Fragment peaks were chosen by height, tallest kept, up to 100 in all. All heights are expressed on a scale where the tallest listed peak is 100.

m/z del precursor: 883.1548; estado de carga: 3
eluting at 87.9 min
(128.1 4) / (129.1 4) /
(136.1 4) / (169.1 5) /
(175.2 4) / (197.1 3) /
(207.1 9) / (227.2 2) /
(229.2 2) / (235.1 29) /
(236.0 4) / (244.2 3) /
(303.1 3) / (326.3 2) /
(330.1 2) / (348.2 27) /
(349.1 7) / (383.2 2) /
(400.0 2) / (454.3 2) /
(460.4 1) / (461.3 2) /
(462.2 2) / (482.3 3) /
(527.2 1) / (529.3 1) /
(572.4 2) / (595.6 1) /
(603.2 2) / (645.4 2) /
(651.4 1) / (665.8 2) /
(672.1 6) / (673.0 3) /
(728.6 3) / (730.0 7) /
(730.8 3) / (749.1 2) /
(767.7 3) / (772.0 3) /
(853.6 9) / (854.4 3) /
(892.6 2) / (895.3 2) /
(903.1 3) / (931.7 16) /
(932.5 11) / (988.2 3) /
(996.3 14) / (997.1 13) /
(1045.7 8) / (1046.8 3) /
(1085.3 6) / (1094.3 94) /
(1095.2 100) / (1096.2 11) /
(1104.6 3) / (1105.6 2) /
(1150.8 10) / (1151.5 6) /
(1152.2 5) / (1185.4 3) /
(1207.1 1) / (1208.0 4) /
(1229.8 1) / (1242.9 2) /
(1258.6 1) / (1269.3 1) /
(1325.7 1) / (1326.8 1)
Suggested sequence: SFLLPVEGVYSIPGRGTVVTGTLER, probability 0.99
Elemental formula: C120H195N31O36; Calculated mass: 2646.4381 Da; Matched intensity: 47%; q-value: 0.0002; Protein match: Elongation factor Tu (LOC108704215, A0A8J1LYE7); Residues: 257-281; Taxon: Xenopus laevis; Residues whose order the peaks leave open: S1-F2, P13-E24
Ion assignments:
- immonium Y, 136.1
- y1+, 175.2
- a2+, 207.1
- b2+, 235.1
- b3-H2O+, 330.1
- b3+, 348.2
- b4+, 461.3
- y13++, 672.1
- y14++, 728.6
- y15++, 772.0
- y16++, 853.6
- y17++, 903.1
- y18++, 931.7
- y19++, 996.3
- y20++, 1045.7
- y21++, 1094.3
- y22++, 1150.8

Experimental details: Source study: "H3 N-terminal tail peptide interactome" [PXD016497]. Organism: Xenopus laevis. Recorded for this sample: material: egg extract; extract: biotinylated H3.3 N-terminal tail peptide pull-down, streptavidin beads. Protease used: trypsin. Acquisition: HCD on Orbitrap Fusion. Fragment m/z values are accurate only to about 0.5.